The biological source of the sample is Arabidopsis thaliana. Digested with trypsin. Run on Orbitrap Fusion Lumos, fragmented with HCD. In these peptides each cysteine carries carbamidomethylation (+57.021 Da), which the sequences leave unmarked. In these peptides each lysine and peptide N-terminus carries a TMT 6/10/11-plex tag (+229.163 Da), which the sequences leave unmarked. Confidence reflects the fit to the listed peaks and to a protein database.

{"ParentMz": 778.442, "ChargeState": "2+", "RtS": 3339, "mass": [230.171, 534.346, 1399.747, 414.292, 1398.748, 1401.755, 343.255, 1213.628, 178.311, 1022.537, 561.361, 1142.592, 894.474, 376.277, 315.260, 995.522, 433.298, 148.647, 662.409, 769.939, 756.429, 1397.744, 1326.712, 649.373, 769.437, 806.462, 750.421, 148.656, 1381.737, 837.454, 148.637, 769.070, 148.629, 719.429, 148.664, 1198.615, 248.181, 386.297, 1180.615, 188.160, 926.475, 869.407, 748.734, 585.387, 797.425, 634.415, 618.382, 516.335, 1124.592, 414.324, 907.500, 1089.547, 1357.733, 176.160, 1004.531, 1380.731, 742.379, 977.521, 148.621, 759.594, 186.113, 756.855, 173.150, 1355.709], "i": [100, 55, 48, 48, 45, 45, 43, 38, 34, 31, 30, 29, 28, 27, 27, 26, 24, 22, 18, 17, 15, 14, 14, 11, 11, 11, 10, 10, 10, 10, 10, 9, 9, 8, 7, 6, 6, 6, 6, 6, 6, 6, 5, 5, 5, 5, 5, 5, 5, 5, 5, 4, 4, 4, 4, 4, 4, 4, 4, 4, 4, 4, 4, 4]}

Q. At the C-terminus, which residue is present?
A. K, that is, lysine.

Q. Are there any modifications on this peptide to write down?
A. None to report.

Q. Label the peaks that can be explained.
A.
* 230.171 = whole tag
* 315.260 = a1
* 343.255 = b1
* 376.277 = y1
* 386.297 = a2
* 414.292 = b2
* 433.298 = y2
* 516.335 = y3-H2O
* 534.346 = y3
* 561.361 = b3
* 634.415 = a4
* 649.373 = y4
* 662.409 = b4
* 719.429 = b5
* 750.421 = y5
* 769.437 = precursor-H2O^2
* 769.939 = precursor-H2O^2 13C
* 806.462 = b6
* 837.454 = y6
* 894.474 = y7
* 977.521 = y8-H2O
* 995.522 = y8
* 1004.531 = b8-H2O
* 1022.537 = b8
* 1142.592 = y9
* 1180.615 = b10
* 1213.628 = y10

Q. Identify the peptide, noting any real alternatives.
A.
1. LAFTGSTDTGK (99%)